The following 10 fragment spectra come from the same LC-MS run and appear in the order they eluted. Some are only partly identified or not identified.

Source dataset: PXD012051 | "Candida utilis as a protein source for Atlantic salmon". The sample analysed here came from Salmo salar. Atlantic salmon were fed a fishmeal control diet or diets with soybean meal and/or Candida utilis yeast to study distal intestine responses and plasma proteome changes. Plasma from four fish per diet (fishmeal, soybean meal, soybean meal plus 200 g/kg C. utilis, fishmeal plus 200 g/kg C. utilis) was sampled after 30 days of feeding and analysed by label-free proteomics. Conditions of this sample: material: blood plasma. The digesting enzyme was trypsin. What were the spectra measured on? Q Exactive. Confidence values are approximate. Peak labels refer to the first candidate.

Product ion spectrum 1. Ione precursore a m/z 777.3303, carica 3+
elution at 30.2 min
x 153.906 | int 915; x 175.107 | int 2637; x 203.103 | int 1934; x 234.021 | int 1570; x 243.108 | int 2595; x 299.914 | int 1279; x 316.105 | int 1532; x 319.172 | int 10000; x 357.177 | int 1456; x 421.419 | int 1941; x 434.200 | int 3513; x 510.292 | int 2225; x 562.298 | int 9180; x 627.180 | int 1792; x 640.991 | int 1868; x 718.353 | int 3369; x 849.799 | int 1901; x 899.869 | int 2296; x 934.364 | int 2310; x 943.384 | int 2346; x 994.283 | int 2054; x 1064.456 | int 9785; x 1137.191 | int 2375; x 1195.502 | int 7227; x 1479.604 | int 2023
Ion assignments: 319.172 y3; 434.200 y4; 718.353 y7; 1064.456 y11; 1195.502 y12; 899.869 y17(2+); 943.384 y18(2+); 203.103 b2; 175.107 a2; 243.108 internal NQ
Leading candidate: TTNQSSQ(deam)YSHMGSSDNAVDGSR
Confidence: 55%
Could also be: TTNQSSQYSHMGSSDNAVDGSR selected as M+1, probability 30%

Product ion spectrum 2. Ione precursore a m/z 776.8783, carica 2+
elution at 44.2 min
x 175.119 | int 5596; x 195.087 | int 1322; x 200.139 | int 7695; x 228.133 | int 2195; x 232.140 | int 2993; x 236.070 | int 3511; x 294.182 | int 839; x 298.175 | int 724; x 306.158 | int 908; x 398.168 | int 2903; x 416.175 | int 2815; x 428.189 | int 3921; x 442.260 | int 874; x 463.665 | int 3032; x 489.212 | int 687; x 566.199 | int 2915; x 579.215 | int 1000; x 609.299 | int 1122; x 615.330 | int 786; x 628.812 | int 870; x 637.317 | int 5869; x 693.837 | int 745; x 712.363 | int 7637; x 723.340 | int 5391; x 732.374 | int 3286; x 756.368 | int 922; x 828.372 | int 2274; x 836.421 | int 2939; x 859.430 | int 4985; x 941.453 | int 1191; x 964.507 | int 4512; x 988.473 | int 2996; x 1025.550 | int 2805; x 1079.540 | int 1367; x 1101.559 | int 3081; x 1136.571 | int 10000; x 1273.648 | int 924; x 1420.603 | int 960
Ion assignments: 175.119 y1; 232.140 y2; 609.299 y5; 723.340 y6; 836.421 y7; 1079.540 y9; 1136.571 y10; 637.317 y11(2+); 416.175 b3; 398.168 b3-H2O; 195.087 internal HG; 200.139 internal IN-CO; 228.133 internal IN
Leading candidate: MFHGDKINFTEGR selected as M+1
Confidence: 99%

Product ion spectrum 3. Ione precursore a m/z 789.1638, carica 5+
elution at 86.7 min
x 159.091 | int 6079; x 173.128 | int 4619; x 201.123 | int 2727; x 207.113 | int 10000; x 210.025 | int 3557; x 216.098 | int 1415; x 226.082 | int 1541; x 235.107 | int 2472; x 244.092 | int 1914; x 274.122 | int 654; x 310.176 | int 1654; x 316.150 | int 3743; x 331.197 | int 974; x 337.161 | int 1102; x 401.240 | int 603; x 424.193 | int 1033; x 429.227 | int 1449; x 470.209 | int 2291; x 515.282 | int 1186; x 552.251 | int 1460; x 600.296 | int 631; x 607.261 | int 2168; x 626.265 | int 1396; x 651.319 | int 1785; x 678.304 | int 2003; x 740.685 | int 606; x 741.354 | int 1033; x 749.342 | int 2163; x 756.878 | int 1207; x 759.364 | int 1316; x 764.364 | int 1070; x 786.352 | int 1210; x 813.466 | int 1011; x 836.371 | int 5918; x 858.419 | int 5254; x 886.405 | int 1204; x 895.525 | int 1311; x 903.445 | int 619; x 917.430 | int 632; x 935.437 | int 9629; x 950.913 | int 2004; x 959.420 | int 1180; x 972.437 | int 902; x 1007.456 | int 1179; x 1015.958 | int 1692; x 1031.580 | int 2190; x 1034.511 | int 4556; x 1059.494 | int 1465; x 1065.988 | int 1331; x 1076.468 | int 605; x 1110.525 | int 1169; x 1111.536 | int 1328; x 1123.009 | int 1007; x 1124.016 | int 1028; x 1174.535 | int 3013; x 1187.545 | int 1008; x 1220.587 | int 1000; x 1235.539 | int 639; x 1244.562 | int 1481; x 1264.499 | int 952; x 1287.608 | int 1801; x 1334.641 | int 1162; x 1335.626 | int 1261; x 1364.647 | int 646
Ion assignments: 310.176 y2; 470.209 y3; 607.261 y4; 678.304 y5; 749.342 y6; 836.371 y7; 935.437 y8; 1034.511 y9; 1220.587 y10; 1334.641 y11; 235.107 b2; 786.352 b7; 972.437 b9; 600.296 b11(2+); 1076.468 b20(2+); 917.430 y8-H2O; 1124.016 b21-H2O(2+); 207.113 a2; 173.128 internal SL-CO; 201.123 internal SL; 216.098 internal SQ; 226.082 internal NE-H2O; 244.092 internal NE; 337.161 internal QAH; 424.193 internal SQAH; 159.091 imm. W
Leading candidate: AYSQAHQVSLNSGYHFC(cam)GGSLVNENWVVSAAHC(cam)YK selected as M+1
Confidence: 75%

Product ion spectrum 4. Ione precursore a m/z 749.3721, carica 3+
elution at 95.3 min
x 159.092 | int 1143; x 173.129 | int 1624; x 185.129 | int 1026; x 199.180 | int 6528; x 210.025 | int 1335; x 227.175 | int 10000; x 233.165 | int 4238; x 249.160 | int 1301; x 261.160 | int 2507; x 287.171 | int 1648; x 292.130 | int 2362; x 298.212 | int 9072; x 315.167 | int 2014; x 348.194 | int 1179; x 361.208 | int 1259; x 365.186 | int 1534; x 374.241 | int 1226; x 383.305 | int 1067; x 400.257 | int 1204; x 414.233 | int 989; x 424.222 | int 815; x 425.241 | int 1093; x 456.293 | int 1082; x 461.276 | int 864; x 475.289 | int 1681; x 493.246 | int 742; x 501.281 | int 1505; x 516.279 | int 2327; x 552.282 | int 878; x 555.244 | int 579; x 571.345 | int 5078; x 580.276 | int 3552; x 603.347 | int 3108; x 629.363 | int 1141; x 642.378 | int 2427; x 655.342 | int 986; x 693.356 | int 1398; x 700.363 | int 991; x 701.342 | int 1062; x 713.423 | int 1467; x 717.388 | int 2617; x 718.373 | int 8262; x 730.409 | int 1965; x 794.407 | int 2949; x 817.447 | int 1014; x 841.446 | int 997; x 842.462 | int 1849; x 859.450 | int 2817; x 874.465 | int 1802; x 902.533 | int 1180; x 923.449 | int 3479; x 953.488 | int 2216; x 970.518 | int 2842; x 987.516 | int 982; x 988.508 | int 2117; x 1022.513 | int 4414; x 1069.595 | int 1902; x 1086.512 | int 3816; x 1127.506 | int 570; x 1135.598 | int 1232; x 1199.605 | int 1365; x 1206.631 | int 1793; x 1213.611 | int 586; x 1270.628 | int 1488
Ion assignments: 374.241 y3; 475.289 y4; 603.347 y6; 718.373 y7; 817.447 y8; 874.465 y9; 988.508 y10; 261.160 b2; 424.222 b3; 552.282 b4; 700.363 y7-H2O; 701.342 y7-NH3; 693.356 y14-NH3(2+); 1127.506 b9-H2O; 233.165 a2
Leading candidate: FLYQYEAETLNGVN(deam)GATNLK
Confidence: 98%

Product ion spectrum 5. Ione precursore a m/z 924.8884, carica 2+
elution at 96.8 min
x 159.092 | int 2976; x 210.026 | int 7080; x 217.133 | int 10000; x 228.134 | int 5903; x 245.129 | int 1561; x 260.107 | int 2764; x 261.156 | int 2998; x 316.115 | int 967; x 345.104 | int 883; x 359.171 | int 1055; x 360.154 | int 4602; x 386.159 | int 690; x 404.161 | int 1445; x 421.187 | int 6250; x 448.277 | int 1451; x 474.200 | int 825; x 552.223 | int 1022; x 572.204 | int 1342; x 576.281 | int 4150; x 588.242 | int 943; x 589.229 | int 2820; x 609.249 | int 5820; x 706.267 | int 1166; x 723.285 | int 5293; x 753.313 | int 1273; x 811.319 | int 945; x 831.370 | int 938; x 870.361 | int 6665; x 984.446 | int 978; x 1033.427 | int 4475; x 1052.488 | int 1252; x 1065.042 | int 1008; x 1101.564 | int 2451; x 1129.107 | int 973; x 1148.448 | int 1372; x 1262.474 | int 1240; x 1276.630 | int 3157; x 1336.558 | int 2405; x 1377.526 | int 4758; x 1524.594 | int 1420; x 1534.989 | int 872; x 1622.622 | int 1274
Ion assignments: 261.156 y2; 421.187 y3; 552.223 y4; 609.249 y5; 723.285 y6; 870.361 y7; 1033.427 y8; 1148.448 y9; 1262.474 y10; 1377.526 y11; 1524.594 y12; 811.319 y13(2+); 228.134 b2; 404.161 y3-NH3; 706.267 y6-NH3; 217.133 internal PF-CO; 245.129 internal PF; 345.104 internal N(deam)ND; 359.171 internal NPF; 360.154 internal PFN(deam); 474.200 internal NPFN(deam); 589.229 internal PFN(deam)ND
Leading candidate: INPFN(deam)NDYFNGMC(cam)NK
Confidence: 90%
Could also be: INPFNN(deam)DYFNGMC(cam)NK, probability 5%

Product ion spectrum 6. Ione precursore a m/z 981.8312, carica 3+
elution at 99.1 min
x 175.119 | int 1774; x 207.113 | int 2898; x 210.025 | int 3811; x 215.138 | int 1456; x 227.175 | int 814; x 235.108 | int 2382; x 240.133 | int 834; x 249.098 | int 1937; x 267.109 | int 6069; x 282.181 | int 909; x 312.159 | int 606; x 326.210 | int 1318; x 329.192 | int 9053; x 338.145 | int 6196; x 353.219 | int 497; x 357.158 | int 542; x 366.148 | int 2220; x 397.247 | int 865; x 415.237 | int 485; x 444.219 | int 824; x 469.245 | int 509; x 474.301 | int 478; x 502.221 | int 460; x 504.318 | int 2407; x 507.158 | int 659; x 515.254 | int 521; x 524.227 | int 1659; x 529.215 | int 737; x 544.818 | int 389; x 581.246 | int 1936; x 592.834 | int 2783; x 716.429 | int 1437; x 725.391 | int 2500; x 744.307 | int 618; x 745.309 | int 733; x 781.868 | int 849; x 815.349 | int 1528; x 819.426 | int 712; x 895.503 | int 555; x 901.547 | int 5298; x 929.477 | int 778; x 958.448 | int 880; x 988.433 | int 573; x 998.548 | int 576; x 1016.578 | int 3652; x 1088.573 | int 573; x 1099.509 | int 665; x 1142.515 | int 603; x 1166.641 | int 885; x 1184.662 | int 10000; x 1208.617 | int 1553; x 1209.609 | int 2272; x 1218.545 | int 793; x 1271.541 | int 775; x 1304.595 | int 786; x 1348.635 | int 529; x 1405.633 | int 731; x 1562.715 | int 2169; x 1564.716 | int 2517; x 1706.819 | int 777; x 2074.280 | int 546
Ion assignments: 175.119 y1; 474.301 y4; 716.429 y6; 901.547 y8; 1016.578 y9; 1184.662 y11; 592.834 y11(2+); 235.108 b2; 366.148 b3; 529.215 b4; 1142.515 b9; 1166.641 y11-H2O; 207.113 a2; 282.181 internal IPA
Leading candidate: SFMYIEKDQEC(cam)LTIPAN(deam)GKIESVLR selected as M+1
Confidence: 90%

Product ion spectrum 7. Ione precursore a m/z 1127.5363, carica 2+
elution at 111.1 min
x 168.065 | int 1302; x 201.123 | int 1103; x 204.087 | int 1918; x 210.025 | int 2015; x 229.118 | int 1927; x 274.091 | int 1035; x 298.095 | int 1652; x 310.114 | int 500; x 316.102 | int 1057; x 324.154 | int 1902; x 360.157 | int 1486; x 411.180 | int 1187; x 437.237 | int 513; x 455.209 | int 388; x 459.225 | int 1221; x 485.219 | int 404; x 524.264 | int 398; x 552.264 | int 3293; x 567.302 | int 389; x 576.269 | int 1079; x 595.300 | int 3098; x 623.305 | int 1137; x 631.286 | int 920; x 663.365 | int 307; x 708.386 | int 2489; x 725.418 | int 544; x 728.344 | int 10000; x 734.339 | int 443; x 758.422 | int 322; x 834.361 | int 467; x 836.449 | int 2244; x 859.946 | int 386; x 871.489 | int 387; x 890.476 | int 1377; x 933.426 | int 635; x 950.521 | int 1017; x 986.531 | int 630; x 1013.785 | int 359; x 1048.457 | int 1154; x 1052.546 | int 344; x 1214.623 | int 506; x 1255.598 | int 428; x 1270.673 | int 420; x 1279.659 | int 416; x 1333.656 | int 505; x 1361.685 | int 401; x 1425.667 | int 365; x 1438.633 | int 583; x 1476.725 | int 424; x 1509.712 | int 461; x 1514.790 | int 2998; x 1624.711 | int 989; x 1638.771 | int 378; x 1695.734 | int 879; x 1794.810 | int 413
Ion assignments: 631.286 y6; 728.344 y7; 298.095 b2; 411.180 b3; 524.264 b4; 595.300 b5; 708.386 b6; 836.449 b7; 1425.667 b12; 1509.712 b13-NH3; 567.302 a5; 324.154 internal PPE; 437.237 internal PPEL; 455.209 internal PELD; 552.264 internal PPELD; 623.305 internal PPELDA
Leading candidate: HC(cam)ILAIQPDTEFTPPELDAS
Confidence: 90%

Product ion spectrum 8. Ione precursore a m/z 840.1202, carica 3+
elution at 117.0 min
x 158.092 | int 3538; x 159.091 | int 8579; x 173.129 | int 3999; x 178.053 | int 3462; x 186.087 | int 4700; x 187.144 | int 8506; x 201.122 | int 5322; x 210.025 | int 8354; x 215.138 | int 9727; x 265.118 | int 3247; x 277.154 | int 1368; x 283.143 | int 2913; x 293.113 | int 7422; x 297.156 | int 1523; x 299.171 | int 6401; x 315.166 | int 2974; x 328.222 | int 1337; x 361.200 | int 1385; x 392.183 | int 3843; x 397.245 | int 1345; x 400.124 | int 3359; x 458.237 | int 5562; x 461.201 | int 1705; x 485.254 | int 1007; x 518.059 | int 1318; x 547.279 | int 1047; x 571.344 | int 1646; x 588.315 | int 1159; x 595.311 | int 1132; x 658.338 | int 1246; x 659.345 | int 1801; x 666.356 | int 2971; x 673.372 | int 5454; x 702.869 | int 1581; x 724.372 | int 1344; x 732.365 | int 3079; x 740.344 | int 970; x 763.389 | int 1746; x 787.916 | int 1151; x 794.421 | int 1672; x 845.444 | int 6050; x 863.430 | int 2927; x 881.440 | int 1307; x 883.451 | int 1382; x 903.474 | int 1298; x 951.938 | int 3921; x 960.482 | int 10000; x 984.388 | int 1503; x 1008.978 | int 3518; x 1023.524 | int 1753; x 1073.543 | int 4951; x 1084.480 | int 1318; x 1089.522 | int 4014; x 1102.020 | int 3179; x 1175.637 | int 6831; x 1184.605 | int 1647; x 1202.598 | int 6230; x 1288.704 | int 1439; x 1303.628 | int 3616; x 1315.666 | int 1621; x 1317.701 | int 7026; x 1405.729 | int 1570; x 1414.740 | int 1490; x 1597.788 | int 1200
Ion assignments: 458.237 y4; 673.372 y6; 903.474 y8; 960.482 y9; 1317.701 y12; 659.345 y12(2+); 702.869 y13(2+); 787.916 y15(2+); 845.444 y16(2+); 215.138 b2; 328.222 b3; 571.344 b6; 158.092 y1-NH3; 397.245 b4-H2O; 187.144 a2; 315.166 internal VGGT
Leading candidate: TLLSVGGTVN(deam)GLSPFIGMVSKPEGR selected as M+1
Confidence: 90%

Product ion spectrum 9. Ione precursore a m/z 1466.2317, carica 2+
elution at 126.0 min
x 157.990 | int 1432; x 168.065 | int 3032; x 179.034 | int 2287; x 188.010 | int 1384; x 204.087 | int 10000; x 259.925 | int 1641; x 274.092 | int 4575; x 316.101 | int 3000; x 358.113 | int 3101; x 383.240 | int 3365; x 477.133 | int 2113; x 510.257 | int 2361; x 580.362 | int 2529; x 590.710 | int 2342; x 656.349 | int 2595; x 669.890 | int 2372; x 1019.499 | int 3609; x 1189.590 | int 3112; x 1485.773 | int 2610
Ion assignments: 383.240 y3; 656.349 y5; 1019.499 y8; 1189.590 y10
Leading candidate: KVGGGYGSTQSTIMVFQAVAEYWSHVK selected as M+1
Confidence: 60%

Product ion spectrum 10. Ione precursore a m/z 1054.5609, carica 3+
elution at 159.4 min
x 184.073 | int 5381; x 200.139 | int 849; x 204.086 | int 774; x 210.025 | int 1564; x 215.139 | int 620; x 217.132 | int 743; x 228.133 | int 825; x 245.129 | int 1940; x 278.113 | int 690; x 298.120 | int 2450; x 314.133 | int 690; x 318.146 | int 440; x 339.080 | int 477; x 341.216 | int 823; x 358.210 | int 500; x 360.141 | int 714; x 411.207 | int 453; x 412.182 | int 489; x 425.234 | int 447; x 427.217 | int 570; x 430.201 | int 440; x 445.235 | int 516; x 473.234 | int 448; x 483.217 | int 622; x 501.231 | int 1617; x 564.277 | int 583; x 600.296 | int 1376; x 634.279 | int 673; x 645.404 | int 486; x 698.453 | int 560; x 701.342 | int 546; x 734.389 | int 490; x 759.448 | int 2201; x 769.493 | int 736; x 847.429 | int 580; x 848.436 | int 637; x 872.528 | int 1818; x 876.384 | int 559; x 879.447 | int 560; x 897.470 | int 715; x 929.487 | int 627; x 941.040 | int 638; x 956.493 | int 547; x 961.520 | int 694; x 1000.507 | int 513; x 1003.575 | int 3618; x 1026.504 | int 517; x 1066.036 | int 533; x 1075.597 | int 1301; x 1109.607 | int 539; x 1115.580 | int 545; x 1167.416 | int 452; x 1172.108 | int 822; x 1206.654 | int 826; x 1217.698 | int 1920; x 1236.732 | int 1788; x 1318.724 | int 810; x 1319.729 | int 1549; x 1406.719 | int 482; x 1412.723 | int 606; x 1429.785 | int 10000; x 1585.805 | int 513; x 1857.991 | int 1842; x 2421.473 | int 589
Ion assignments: 645.404 y5; 759.448 y6; 872.528 y7; 1003.575 y8; 1217.698 y10; 1429.785 y12; 1857.991 y16; 929.487 y16(2+); 501.231 b6; 600.296 b7; 701.342 b8; 1115.580 y19-NH3(2+); 1172.108 y20-NH3(2+); 412.182 b5-H2O; 483.217 b6-H2O; 897.470 b10-H2O; 1026.504 b11-H2O; 473.234 a6; 200.139 internal LN-CO; 215.139 internal TI; 228.133 internal LN; 245.129 internal IM; 314.133 internal PDT; 358.210 internal PFL; 427.217 internal LPDT
Leading candidate: GTEAAAVTTIEIM(ox)PMSLPDTIMLNRPFLL
Confidence: 90%